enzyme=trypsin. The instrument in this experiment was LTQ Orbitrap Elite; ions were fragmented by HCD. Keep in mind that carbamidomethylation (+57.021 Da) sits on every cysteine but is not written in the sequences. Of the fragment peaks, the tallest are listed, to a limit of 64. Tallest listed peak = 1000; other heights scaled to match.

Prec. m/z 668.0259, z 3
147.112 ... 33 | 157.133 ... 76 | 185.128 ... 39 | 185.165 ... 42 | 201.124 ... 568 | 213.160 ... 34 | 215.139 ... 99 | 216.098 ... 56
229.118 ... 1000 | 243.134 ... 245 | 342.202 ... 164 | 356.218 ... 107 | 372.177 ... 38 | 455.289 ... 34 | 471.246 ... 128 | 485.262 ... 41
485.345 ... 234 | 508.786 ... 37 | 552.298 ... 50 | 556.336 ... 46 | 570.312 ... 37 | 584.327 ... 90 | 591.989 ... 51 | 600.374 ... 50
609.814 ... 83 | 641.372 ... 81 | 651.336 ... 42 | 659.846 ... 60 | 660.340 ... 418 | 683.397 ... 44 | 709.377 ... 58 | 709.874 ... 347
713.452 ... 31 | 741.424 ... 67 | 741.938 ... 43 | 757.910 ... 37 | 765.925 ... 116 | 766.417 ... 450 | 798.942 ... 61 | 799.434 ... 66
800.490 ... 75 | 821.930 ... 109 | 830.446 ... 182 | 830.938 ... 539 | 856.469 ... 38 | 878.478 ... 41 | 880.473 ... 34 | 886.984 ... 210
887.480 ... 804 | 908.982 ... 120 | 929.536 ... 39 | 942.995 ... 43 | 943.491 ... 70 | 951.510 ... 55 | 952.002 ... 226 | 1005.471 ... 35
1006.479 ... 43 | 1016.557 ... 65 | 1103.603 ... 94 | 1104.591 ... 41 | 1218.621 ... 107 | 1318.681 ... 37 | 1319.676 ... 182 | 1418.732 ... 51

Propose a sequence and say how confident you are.
VEIELVTN[Deamidated]SSESLDPIKK, 0.99

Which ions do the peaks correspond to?
m/z 147.11: y_1
m/z 485.35: y_4
m/z 600.37: y_5
m/z 713.45: y_6
m/z 800.49: y_7
m/z 929.54: y_8
m/z 1016.56: y_9
m/z 508.79: y_9++
m/z 1103.60: y_10
m/z 552.30: y_10++
m/z 1218.62: y_11
m/z 609.81: y_11++
m/z 1319.68: y_12
m/z 660.34: y_12++
m/z 1418.73: y_13
m/z 709.87: y_13++
m/z 766.42: y_14++
m/z 830.94: y_15++
m/z 887.48: y_16++
m/z 591.99: y_16+++
m/z 952.00: y_17++
m/z 229.12: b_2
m/z 342.20: b_3
m/z 471.25: b_4
m/z 584.33: b_5
m/z 683.40: b_6
m/z 651.34: y_12-H2O++
m/z 757.91: y_14-NH3++
m/z 821.93: y_15-H2O++
m/z 878.48: y_16-H2O++
m/z 943.00: y_17-H2O++
m/z 943.49: y_17-NH3++
m/z 201.12: a_2
m/z 556.34: a_5
m/z 185.17: int. LV-CO
m/z 213.16: int. LV
m/z 215.14: int. EI-CO
m/z 243.13: int. EI
m/z 356.22: int. IEL
m/z 372.18: int. EIE
m/z 455.29: int. IELV
m/z 485.26: int. EIEL